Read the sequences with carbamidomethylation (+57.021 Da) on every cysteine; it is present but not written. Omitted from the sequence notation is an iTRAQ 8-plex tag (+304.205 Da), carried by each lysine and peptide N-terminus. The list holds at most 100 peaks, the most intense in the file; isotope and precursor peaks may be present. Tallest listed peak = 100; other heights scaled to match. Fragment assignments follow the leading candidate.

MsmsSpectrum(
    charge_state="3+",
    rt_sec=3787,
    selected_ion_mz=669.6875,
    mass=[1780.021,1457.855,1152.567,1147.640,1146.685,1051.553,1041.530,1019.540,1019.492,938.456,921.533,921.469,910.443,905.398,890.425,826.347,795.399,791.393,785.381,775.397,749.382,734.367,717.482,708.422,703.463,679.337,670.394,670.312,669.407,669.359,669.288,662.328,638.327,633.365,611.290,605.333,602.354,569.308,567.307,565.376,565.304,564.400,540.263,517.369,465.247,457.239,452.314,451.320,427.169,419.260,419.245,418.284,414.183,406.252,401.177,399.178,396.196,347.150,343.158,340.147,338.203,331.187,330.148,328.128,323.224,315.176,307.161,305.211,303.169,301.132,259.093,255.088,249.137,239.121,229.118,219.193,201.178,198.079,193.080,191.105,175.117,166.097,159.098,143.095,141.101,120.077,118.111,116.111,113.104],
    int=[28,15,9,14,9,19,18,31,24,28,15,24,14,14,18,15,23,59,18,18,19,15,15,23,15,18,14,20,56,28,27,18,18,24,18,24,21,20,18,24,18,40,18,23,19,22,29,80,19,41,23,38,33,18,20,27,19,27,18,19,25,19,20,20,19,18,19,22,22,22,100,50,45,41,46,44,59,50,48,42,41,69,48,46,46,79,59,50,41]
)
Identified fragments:
193.080 → y2
419.245 → y4
419.260 → b1
605.333 → b2
791.393 → b4
1019.492 → b6
305.211 → whole tag
113.104 → tag reporter
116.111 → tag reporter
118.111 → tag reporter
Suggested sequence: NWGEVEQQLLSLISS
Conf.: 0.90
Calculated mass: 2006.0627 Da | Matched intensity: 15% | Backbone bonds with an ion: 6 of 14 | Protein: Uncharacterized protein (Ahy_A01g001769, A0A445EPE7) | Residues: 354-368 | Observed mass: 2006.041 Da

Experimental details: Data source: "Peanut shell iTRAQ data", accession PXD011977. The sample was taken from Arachis hypogaea. The sample: run type: fraction series; material: shell; extract: high-pH reversed-phase peptide fraction; itraq channels: mixed treatment conditions. Proteins were subjected to digestion with trypsin. Instrument = TripleTOF 5600.